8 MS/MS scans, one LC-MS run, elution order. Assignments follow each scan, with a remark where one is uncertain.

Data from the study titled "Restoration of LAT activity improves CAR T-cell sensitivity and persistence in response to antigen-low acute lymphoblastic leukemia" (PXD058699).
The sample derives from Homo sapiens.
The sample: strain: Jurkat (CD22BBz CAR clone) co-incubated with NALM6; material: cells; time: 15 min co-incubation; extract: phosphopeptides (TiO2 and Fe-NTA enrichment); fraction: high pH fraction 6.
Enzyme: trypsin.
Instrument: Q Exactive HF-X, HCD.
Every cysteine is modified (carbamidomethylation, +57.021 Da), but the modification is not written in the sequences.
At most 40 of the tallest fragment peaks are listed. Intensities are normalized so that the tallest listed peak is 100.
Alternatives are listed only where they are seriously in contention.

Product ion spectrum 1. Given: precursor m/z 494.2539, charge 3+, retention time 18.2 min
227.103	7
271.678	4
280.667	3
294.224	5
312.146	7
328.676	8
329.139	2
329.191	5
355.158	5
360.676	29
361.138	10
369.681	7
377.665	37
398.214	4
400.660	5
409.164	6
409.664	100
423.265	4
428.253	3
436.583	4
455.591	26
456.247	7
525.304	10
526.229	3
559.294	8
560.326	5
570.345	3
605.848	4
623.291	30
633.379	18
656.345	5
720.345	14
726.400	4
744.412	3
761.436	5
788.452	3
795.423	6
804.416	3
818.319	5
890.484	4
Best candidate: GPGR(+6)PVS(ph)SPHELR(+6)
Est. probability: 75%
Other possibilities: GPGR(+6)PVSS(ph)PHELR(+6) [10%]
Assignments (best match):
329.191 y5++
560.326 y4
294.224 y2
726.400 b8-H3PO4
423.265 y3
570.345 b6
744.412 y6
280.667 y4++

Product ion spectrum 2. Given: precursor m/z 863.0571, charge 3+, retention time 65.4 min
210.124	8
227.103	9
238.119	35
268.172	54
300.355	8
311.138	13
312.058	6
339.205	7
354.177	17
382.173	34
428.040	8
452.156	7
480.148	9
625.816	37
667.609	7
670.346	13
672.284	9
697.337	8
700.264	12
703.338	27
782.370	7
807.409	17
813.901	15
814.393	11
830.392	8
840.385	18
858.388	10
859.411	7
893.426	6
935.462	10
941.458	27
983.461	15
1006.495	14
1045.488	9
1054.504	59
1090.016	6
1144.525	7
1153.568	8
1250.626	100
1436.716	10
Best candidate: SGS(ph)PAPETTNESVPFAQHSSLDSR(+6)
Est. probability: 80%
Other possibilities: S(ph)GSPAPETTNESVPFAQHSSLDSR(+6) [15%]
Assignments (best match):
1250.626 y11
1054.504 y19++
268.172 y2
625.816 y11++
382.173 b5-H3PO4
941.458 y17++
807.409 y7
1006.495 y9
670.346 y6
311.138 b4-H3PO4
935.462 y8
1436.716 y13
480.148 b5
1045.488 y19-H2O++
672.284 PETTNE internal
227.103 PE internal
1153.568 y10
830.392 p-H3PO4+++
452.156 a5
1090.016 y20++
312.058 b3

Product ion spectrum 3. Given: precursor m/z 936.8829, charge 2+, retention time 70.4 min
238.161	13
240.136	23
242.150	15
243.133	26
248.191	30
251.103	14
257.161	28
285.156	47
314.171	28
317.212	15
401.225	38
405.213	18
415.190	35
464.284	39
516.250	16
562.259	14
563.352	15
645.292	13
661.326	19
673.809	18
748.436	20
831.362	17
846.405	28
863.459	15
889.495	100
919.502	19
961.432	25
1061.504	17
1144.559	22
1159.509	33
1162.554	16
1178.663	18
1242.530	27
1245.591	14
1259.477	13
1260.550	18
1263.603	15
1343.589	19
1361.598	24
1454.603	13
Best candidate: GNIETTS(ph)EDGQVFS(ph)PK(+4)
Est. probability: 70%
Other possibilities: GNIETT(ph)SEDGQVFS(ph)PK(+4) [25%]
Assignments (best match):
285.156 b3
464.284 y4-H3PO4
415.190 y3
1159.509 y10-H3PO4
248.191 y2
846.405 y7
257.161 a3
243.133 IE internal
961.432 y8
1361.598 y12-H3PO4
748.436 y7-H3PO4
661.326 y5
1260.550 y11-H3PO4
863.459 y8-H3PO4
563.352 y5-H3PO4
317.212 y3-H3PO4
562.259 y4

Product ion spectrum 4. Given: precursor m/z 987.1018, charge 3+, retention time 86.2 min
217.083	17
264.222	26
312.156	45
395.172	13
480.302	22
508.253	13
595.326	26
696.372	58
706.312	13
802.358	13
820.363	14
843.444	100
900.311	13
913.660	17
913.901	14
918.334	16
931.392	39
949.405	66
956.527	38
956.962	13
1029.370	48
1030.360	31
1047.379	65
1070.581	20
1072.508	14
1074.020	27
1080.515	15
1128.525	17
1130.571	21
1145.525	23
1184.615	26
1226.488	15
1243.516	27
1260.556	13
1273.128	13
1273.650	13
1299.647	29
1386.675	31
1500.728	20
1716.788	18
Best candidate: EQHLS(ph)ENEPVDTNSDNNLFTDTDLK(+4)
Est. probability: 99%
Other possibilities: none
Assignments:
843.444 y7
949.405 b8-H3PO4
1047.379 b8
696.372 y6
1029.370 b8-H2O
312.156 PVD internal
956.527 y8
1030.360 b8-NH3
1386.675 y12
1299.647 y11
1243.516 b10
595.326 y5
1184.615 y10
264.222 y2
1145.525 b10-H3PO4
480.302 y4
1070.581 y9
1500.728 y13
1716.788 y15
217.083 DT internal
918.334 b7
1226.488 b10-NH3
820.363 b7-H3PO4
956.962 y17++
508.253 b4
1260.556 b11-H3PO4
395.172 b3
706.312 b6-H3PO4
900.311 b7-H2O

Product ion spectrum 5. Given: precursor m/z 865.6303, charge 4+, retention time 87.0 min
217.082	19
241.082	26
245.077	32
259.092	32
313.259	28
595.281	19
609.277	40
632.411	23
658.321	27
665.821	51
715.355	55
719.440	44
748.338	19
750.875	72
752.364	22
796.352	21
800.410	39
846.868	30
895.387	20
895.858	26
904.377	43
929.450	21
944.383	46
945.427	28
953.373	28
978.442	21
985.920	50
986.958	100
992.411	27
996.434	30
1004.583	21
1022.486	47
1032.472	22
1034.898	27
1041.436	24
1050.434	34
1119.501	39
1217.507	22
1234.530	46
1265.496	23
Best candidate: GVK(+4)PVFSIGDEEEYDTDEIDSSSMS(ph)DDDR(+6)K(+4)
Est. probability: 45%
Other possibilities: GVK(+4)PVFSIGDEEEYDTDEIDSSS(ph)MSDDDR(+6)K(+4) [40%]; GVK(+4)PVFSIGDEEEYDTDEIDSS(ph)SMSDDDR(+6)K(+4) [5%]
Assignments (best match):
985.920 y17-H3PO4++
1234.530 y11-H3PO4
719.440 b7
904.377 y16-H3PO4++
1119.501 y10-H3PO4
1050.434 y18-H3PO4++
846.868 y15-H3PO4++
313.259 y2
945.427 y8-H3PO4
953.373 y16++
1034.898 y17++
895.858 y15++
632.411 b6
1265.496 y22-H3PO4++
1032.472 y9-H3PO4
1004.583 b10
796.352 y14-H3PO4++

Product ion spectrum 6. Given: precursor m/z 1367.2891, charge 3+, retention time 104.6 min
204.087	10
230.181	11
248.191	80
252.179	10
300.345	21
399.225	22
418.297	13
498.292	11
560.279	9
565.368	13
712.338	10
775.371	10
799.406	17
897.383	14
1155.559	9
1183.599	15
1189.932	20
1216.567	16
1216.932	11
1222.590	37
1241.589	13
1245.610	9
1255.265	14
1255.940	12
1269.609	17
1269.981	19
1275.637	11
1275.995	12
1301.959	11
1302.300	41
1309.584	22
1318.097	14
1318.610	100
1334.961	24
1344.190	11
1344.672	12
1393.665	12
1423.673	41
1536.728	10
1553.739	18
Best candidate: AVS(ph)PPHLDGPPS(ph)PRS(ph)PVIGSEVFLPNSNHVASGAGEAGR
Est. probability: 40%
Other possibilities: AVS(ph)PPHLDGPPS(ph)PRSPVIGS(ph)EVFLPNSNHVASGAGEAGR [10%]
Assignments (best match):
1423.673 y15
1309.584 y14-NH3
799.406 b8-H3PO4
897.383 b8
1344.672 y26++
1344.190 y27-H3PO4++
775.371 y9
712.338 y15++
560.279 y6

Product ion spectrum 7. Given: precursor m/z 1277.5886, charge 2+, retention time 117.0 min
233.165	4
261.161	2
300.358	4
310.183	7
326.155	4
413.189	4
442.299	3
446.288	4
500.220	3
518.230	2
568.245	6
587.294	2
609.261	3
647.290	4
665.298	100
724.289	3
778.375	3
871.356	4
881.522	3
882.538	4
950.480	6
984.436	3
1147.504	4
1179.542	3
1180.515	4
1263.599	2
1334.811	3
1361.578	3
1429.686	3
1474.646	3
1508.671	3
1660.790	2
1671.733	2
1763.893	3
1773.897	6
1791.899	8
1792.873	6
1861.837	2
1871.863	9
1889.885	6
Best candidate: LSYPPHSVS(ph)PTDINTSLPPMSSF
Est. probability: 70%
Other possibilities: LSYPPHS(ph)VSPTDINTSLPPMSSF [10%]; LS(ph)YPPHSVSPTDINTSLPPMSSF [5%]
Assignments (best match):
665.298 y6
1871.863 b17-H2O
1791.899 b17-H3PO4
950.480 b9-H3PO4
1889.885 b17
568.245 y5
413.189 PPMS internal
647.290 y6-H2O
326.155 PPM internal
1361.578 b12
1474.646 b13
500.220 PPMSS internal
778.375 y7
1671.733 b15-H2O
1263.599 b12-H3PO4

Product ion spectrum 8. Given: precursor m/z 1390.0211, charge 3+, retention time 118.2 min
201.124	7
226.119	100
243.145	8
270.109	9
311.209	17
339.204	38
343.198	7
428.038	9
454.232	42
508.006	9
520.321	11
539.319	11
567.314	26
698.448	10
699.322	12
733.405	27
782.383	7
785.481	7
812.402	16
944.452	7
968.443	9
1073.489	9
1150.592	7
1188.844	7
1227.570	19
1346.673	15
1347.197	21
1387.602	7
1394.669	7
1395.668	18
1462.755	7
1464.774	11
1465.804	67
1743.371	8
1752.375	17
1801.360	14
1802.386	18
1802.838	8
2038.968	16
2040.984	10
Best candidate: DLPQIPLEETELPGQGESFQIEAT(ph)PPETQQSPHLSLK(+4)
Est. probability: 35%
Other possibilities: DLPQIPLEETELPGQGES(ph)FQIEATPPETQQSPHLSLK(+4) [25%]
Assignments (best match):
1465.804 y13
454.232 b4
339.204 LPQ internal
733.405 y13++
567.314 b5
1395.668 y25++
1752.375 y32-H3PO4++
1346.673 y25-H3PO4++
1801.360 y32++
699.322 PLEETE internal
539.319 a5
698.448 y6
201.124 a2
785.481 y7